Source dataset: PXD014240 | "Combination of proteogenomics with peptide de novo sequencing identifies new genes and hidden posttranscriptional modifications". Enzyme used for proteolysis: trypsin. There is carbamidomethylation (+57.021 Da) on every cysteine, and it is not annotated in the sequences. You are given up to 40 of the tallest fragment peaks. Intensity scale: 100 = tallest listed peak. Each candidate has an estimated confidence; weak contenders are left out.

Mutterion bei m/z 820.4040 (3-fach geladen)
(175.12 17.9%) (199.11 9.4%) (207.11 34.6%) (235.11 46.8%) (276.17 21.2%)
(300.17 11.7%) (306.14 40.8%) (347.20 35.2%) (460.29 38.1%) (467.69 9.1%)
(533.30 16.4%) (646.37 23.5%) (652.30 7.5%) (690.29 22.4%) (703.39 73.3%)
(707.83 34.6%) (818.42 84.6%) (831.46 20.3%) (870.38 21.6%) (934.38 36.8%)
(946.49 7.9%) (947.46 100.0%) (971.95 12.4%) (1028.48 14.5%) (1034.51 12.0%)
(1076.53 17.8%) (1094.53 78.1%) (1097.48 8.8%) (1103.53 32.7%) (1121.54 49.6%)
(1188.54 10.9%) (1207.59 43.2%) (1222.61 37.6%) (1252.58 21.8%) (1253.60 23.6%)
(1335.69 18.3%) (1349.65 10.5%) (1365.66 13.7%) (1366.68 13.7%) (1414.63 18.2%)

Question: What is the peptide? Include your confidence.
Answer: {"KAYAVLDDSASMLFEDGWIATR": 0.99}

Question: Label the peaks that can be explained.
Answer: y1 175.12, internal AY-CO 207.11, internal AY 235.11, y2 276.17, internal WI 300.17, internal AYA 306.14, y3 347.20, y4 460.29, b5 533.30, y5 646.37, y6 703.39, y7 818.42, b16-NH3^2 870.38, y8 947.46, b10 1034.51, y9-H2O 1076.53, y9 1094.53, b11-H2O 1103.53, b11 1121.54, y10 1207.59, b12 1252.58, b12+i 1253.60, b13 1365.66

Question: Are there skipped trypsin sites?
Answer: 1: after K1.